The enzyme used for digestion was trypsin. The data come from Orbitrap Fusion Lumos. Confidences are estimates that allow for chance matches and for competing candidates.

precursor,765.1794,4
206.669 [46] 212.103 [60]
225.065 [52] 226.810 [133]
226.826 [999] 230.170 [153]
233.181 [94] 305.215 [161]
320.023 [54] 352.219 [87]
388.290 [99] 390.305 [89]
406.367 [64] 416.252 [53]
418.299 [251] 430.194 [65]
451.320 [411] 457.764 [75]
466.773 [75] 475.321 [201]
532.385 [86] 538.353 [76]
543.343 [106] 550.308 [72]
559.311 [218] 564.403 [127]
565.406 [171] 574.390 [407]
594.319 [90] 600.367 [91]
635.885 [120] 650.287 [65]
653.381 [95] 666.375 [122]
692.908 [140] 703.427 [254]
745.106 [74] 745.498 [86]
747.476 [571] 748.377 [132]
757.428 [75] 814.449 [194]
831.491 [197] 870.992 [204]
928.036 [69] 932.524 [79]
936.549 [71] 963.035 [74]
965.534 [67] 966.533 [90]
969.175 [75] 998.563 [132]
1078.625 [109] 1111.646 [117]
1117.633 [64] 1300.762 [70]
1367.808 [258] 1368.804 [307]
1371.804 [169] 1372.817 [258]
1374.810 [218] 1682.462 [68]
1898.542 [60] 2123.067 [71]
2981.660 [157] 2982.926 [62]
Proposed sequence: [TMTpro]-GLVEQTNASLLNENANK[TMTpro]DSK[TMTpro] (confidence 98%)
Modified residues: a TMTpro tag on the N-terminus, a TMTpro tag on K17 and a TMTpro tag on K20 | Molecular formula: C112[13C]21H224N30[15N]6O44 | Calculated monoisotopic mass: 3056.6924 Da | Mass error: -1.3 ppm | Bonds covered: 14 of 19 | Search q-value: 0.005 | Measured neutral mass: 3056.688 Da | Order not shown by the fragments: G1-L2, T6-L10
Identified fragments: 451.32 -> y1; 538.35 -> y2; 653.38 -> y3; 543.34 -> y4(2+); 600.37 -> y5(2+); 635.89 -> y6(2+); 692.91 -> y7(2+); 757.43 -> y8(2+); 814.45 -> y9(2+); 870.99 -> y10(2+); 475.32 -> b2; 574.39 -> b3; 703.43 -> b4; 831.49 -> b5; 305.22 -> tag ion